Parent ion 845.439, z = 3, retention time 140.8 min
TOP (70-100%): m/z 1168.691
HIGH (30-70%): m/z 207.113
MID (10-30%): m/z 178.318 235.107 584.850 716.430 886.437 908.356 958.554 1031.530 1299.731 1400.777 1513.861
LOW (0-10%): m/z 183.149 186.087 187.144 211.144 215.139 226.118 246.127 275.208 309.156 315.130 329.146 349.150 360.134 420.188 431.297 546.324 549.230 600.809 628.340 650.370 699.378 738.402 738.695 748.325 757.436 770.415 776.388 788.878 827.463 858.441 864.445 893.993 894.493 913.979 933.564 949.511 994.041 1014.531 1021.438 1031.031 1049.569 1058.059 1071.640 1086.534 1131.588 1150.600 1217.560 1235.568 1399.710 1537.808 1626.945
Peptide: AYGQEAQC[Carbamidomethyl]ILTMPLLEGLDGVKK - 0.99
Modifications: carbamidomethylation on C8; Molecular formula: C111H184N28O35S2; Explained intensity: 73%; Bond coverage: 15 of 22
Peak annotations: internal-PL-CO 183.149; internal-GQ 186.087; internal-LT-CO 187.144; a2 207.113; internal-PL 211.144; internal-LT 215.139; b2 235.107; y2 275.208; internal-GQE 315.130; internal-QEA 329.146; internal-YGQ 349.150; internal-AQC[Carbamidomethyl] 360.134; b4 420.188; y4 431.297; y5 546.324; b5 549.230; y11²⁺ 584.850; y12²⁺ 650.370; y7 716.430; b7 748.325; y14²⁺ 757.436; y8-H2O 827.463; y16²⁺ 893.993; y16²⁺ iso1 894.493; b8 908.356; y17-NH3²⁺ 949.511; y9 958.554; b9 1021.438; y19²⁺ 1058.059; y10 1071.640; y21²⁺ 1150.600; y11 1168.691; b11-H2O 1217.560; b11 1235.568; y12 1299.731; y13 1400.777; y14 1513.861; y15 1626.945

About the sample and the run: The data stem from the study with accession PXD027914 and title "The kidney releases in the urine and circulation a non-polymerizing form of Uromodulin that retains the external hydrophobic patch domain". The protease here was trypsin. Acquired with HCD fragmentation.